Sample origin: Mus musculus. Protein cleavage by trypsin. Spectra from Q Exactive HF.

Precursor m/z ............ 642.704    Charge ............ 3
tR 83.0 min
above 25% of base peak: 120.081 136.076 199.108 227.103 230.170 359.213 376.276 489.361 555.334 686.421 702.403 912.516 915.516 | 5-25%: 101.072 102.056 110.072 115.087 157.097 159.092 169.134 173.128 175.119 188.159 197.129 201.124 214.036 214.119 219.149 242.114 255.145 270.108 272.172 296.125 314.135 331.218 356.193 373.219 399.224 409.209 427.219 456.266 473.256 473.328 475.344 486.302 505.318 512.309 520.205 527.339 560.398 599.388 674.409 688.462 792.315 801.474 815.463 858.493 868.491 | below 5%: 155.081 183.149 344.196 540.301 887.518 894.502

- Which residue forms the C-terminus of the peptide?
  Arginine (R)

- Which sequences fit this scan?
  [+229.1629]-EPVFVGGVPESLLTPR
ID confidence: near certain, 99%

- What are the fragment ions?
  120.081 = F immonium, 702.403 = b_4, 912.516 = y_8, 230.170 = intact tag, 555.334 = b_3, 359.213 = b_1, 915.516 = b_7, 686.421 = y_6, 199.108 = internal-TP, 227.103 = internal-PE, 255.145 = y_2-NH3, 314.135 = internal-PES, 674.409 = a_4, 815.463 = y_7, 858.493 = b_6, 175.119 = y_1, 272.172 = y_2, 527.339 = a_3, 331.218 = a_1, 801.474 = b_5, 456.266 = b_2, 486.302 = y_4, 102.056 = E immonium, 427.219 = internal-PESL, 373.219 = y_3, 201.124 = internal-SL, 296.125 = internal-PES-H2O, 214.119 = internal-VGG, 197.129 = internal-PV, 599.388 = y_5, 169.134 = internal-PV-CO, 157.097 = internal-VG, 173.128 = internal-SL-CO, 356.193 = y_3-NH3, 540.301 = internal-PESLL, 894.502 = y_8-H2O, 887.518 = a_7, 344.196 = internal-PVF

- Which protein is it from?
  Laminin subunit alpha-4 (Lama4, P97927), residues 1760 to 1775.